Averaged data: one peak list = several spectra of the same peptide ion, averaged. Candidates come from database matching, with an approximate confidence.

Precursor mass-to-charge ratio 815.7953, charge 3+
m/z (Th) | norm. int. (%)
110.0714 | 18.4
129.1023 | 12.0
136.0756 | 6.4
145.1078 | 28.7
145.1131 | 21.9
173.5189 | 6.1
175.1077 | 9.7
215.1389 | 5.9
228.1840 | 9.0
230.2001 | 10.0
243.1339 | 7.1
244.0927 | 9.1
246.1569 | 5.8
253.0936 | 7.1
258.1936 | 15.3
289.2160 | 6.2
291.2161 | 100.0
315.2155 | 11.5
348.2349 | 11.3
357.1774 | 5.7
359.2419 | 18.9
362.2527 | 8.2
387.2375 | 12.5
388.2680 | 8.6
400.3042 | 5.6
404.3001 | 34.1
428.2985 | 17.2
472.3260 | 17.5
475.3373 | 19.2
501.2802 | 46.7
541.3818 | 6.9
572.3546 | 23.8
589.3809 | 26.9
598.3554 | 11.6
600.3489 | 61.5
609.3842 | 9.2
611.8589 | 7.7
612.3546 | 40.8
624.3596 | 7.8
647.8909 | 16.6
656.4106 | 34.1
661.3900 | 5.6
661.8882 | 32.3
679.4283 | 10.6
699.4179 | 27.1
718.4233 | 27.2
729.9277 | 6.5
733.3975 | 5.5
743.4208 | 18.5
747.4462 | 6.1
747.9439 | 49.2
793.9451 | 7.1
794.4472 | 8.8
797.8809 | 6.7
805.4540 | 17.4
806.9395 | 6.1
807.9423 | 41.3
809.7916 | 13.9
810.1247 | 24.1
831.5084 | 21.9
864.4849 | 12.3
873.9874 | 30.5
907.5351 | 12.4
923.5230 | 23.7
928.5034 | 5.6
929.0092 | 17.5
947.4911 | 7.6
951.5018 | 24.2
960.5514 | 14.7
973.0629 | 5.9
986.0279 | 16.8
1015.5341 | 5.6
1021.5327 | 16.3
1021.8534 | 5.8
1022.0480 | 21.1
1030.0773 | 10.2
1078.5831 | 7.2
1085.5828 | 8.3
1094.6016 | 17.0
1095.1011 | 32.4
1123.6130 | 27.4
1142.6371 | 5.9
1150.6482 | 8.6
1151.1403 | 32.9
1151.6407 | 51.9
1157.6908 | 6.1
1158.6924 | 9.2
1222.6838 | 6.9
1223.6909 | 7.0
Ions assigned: 291.2161 [y1+] | 404.3001 [y2+] | 475.3373 [y3+] | 589.3809 [y4+] | 718.4233 [y5+] | 831.5084 [y6+] | 960.5514 [y7+] | 1123.6130 [y8+] | 1222.6838 [y9+] | 747.9439 [y10++] | 805.4540 [y11++] | 873.9874 [y12++] | 923.5230 [y13++] | 973.0629 [y14++] | 1030.0773 [y15++] | 1094.6016 [y16++] | 258.1936 [b1+] | 387.2375 [b2+] | 501.2802 [b3+] | 600.3489 [b4+] | 699.4179 [b5+] | 951.5018 [b7+] | 1223.6909 [b8+] | 612.3546 [b8++] | 661.8882 [b9++] | 743.4208 [b10++] | 807.9423 [b11++] | 864.4849 [b12++] | 929.0092 [b13++] | 986.0279 [b14++] | 572.3546 [y4-NH3+] | 230.2001 [a1+] | 359.2419 [a2+] | 809.7916 [parent-H2O+++] | 810.1247 [parent-NH3+++] | 215.1389 [internal EI-CO] | 243.1339 [internal EI] | 244.0927 [internal EN] | 253.0936 [internal HD] | 357.1774 [internal IEN] | 624.3596 [internal VHDK(itraq4)] | 110.0714 [imm. H] | 136.0756 [imm. Y] | 145.1078 [tag ion] | 1095.1011 [y16++ iso1]
Potential peptides:
1. (itraq4)-IENVVHDK(itraq4)VYEIENAIK(itraq4) (99%)
Modifications: an iTRAQ 4-plex tag on the N-terminus, an iTRAQ 4-plex tag on K8 and an iTRAQ 4-plex tag on K17; Monoisotopic mass: 2444.3640 Da; Share of listed intensity explained: 67%

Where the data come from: The sample derives from Plasmodium falciparum. Fragmented using HCD.